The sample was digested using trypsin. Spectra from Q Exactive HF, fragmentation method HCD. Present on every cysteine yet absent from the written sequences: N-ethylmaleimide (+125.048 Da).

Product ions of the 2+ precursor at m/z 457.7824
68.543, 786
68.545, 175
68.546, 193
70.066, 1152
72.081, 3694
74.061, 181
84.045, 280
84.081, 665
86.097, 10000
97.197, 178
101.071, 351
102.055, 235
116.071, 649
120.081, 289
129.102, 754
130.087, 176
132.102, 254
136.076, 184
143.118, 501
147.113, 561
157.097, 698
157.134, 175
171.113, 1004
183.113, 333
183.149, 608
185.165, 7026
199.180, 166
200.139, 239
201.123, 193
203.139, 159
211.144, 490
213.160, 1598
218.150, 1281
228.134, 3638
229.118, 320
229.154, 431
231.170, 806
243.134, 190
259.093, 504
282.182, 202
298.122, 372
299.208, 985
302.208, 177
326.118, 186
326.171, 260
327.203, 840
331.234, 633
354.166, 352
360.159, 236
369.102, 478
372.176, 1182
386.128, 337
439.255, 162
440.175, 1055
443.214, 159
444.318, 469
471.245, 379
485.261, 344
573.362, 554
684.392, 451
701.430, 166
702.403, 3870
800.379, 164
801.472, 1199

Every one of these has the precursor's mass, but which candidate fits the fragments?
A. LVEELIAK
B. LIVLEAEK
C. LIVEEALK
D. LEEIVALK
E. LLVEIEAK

Choice A, LVEELIAK. Ion types: b and y; matched: 9 for A, 2 for B, 3 for C, 6 for D and 3 for E.

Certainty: firm
Peaks accounted for: 147.11: y1 | 218.15: y2 | 331.23: y3 | 444.32: y4 | 573.36: y5 | 702.40: y6 | 801.47: y7 | 213.16: b2 | 471.25: b4 | 129.10: y1-H2O | 130.09: y1-NH3 | 200.14: y2-H2O | 201.12: y2-NH3 | 684.39: y6-H2O | 185.17: a2 | 229.12: VE internal | 243.13: EL internal | 259.09: EE internal | 354.17: EEL-H2O internal | 372.18: EEL internal | 485.26: EELI internal | 72.08: imm. V | 84.05: imm. E-H2O | 84.08: imm. K-NH3 | 86.10: imm. L/I | 102.06: imm. E